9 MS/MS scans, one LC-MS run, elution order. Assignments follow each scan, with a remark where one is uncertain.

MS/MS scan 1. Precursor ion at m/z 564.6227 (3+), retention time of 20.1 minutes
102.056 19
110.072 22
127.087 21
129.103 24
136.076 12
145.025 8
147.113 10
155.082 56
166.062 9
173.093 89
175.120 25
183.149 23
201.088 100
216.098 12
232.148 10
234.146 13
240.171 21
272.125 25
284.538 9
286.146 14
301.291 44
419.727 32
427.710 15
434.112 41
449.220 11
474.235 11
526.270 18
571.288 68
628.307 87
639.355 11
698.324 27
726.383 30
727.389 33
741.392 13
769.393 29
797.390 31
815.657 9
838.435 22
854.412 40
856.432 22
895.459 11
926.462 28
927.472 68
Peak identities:
102.06	Imm-E
175.12	y1
286.15	y5^2
419.73	y8^2
427.71	b10^2
474.24	y4
571.29	y5
628.31	y6
698.32	b8
741.39	y7
769.39	a9
797.39	b9
838.44	y8
854.41	b10
895.46	y9
ID: GARGEP[Oxidation]GGVGPIGPP[Oxidation]GER [65%]

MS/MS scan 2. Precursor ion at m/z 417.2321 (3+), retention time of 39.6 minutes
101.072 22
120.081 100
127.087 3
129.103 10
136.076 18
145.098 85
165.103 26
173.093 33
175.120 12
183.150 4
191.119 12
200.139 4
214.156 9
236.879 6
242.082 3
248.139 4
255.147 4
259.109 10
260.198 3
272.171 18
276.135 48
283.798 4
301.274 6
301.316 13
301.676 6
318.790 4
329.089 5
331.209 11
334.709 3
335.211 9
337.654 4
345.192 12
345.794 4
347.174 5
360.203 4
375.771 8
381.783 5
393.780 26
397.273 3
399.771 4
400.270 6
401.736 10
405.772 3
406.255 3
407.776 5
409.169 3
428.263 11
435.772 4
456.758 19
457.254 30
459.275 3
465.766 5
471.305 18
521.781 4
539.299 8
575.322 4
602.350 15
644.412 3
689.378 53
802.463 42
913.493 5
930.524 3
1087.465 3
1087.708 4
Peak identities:
101.07	Imm-Q
120.08	Imm-F
145.10	a2
173.09	b2
175.12	y1
200.14	int(AK)
248.14	int(FQ-CO)
255.15	y2-NH3
272.17	y2
276.14	int(FQ)
301.68	y5^2
345.19	y6^2
347.17	int(AFQ)
400.27	y3
401.74	y7^2
456.76	y8-H2O^2
457.25	y8-NH3^2
465.77	y8^2
471.31	y4
539.30	y9^2
602.35	y5
689.38	y6
802.46	y7
913.49	y8-NH3
930.52	y8
ID: TAFQISMAKPR [99%]
Bond coverage: 9 of 10
Species: Homo sapiens

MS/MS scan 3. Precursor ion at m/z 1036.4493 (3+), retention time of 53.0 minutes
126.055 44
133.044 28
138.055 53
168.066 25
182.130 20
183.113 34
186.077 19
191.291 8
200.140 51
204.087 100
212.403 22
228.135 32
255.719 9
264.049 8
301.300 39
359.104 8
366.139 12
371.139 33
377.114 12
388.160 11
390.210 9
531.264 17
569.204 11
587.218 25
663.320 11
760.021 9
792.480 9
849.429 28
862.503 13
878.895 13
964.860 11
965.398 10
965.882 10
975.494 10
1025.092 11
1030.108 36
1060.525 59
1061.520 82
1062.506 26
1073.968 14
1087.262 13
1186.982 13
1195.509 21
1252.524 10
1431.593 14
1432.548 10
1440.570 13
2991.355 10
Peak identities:
133.04	Imm-C(cam)
200.14	a2
228.14	b2
359.10	int(C[Carbamidomethyl]TD-H2O)
371.14	b3-NH3
377.11	int(C[Carbamidomethyl]TD)
388.16	b3
390.21	y3
531.26	y9^2
587.22	b5-NH3
663.32	y5
849.43	y7
878.90	y15^2
964.86	b16-H2O^2
1030.11	precursor-H2O^3
1061.52	y9
1073.97	y18^2
1186.98	y20-NH3^2
1195.51	y20^2
1431.59	y24-NH3^2
ID: QVC[Carbamidomethyl]TDINEC[Carbamidomethyl]ETGQHNC[Carbamidomethyl]VPN[Deamidated]SVC[Carbamidomethyl]INTR at M+1 [90%]
Bond coverage: 9 of 25
Species: Homo sapiens

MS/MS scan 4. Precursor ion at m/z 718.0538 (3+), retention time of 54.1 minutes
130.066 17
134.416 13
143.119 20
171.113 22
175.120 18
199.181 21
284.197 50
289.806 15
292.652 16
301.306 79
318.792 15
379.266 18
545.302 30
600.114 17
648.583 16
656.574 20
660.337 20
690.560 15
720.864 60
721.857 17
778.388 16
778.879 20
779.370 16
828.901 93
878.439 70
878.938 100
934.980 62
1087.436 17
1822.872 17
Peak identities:
143.12	a2
171.11	b2
175.12	y1
284.20	b3
379.27	b4-H2O
545.30	y5
660.34	y6
720.86	y13^2
778.39	y14^2
828.90	y15^2
878.44	y16^2
878.94	y16^2 13C
934.98	y17^2
ID: VAIIVTDGRPQDQVN[Deamidated]EVAAR [90%]
Bond coverage: 9 of 19
Species: Homo sapiens

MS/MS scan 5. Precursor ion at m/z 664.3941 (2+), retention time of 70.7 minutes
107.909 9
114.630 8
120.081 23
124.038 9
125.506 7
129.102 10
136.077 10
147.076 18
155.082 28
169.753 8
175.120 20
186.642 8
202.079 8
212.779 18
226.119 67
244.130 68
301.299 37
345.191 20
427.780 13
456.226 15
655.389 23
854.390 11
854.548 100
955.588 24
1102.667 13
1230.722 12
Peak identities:
120.08	Imm-F
155.08	b2
175.12	y1
226.12	b3
427.78	y7^2
456.23	b5-H2O
655.39	precursor-H2O^2
854.55	y7
955.59	y8
1102.67	y9
1230.72	y11
ID: PGAFTPLVKLER [99%]
Bond coverage: 6 of 11
Species: Homo sapiens

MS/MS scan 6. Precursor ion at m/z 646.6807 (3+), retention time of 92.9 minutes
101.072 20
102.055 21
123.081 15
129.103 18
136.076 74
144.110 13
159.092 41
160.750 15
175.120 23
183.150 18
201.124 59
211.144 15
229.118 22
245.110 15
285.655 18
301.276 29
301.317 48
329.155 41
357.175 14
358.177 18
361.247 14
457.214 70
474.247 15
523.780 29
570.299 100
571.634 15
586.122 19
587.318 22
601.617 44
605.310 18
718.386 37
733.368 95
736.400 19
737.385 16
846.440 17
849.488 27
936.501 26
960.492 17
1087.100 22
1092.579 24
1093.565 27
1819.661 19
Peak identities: no ion series assigned
ID: unassigned

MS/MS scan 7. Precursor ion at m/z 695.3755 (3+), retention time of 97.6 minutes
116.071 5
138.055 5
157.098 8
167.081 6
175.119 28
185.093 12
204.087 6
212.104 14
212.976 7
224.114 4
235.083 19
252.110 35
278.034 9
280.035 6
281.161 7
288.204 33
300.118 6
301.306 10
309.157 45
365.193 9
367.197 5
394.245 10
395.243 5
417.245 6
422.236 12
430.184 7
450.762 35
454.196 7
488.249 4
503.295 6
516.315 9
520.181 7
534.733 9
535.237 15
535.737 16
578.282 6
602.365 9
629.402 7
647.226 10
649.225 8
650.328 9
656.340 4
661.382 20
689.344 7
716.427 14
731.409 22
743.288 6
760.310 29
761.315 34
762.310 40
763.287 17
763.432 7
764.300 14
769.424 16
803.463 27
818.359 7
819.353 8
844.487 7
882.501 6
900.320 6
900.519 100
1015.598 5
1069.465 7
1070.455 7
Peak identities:
175.12	y1
288.20	y2
488.25	b4
503.30	y4
602.37	y5
656.34	b6
731.41	y6
769.42	b7
844.49	y7
ID: LPNYPAIPSDATLEVQSLR [90%]
Bond coverage: 9 of 18
Species: Homo sapiens

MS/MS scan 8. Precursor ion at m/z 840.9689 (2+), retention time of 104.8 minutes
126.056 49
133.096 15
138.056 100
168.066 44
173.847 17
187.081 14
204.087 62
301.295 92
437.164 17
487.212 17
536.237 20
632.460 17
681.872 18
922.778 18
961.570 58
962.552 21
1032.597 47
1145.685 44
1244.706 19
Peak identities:
437.16	b4
536.24	b5
961.57	y9
1032.60	y10
1145.69	y11
ID: SSDFVLAGTVITTITR [90%]
Bond coverage: 4 of 15
Species: Homo sapiens

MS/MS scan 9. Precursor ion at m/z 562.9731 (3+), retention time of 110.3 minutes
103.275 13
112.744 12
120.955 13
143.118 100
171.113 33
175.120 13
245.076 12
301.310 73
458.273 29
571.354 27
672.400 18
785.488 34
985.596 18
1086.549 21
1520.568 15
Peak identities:
143.12	a2
171.11	b2
175.12	y1
245.08	int(DE)
458.27	y4
571.35	y5
672.40	y6
785.49	y7
985.60	y9
ID: GLGTDEESILTLLT[Dehydrated]SR [25%]; else GLGTDEESILTLLTS[Dehydrated]R [15%]

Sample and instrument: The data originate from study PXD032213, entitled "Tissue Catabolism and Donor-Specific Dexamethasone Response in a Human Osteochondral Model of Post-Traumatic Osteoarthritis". The sample was obtained from Homo sapiens. Sample conditions: material: articular cartilage; clinical group: normal (Collins grade 0-1); treatment: no treatment; time: 21 days culture; medium: low-glucose phenol red-free DMEM. Peptides were generated by digestion with trypsin. Mass spectrometer Q Exactive HF-X, fragmentation HCD.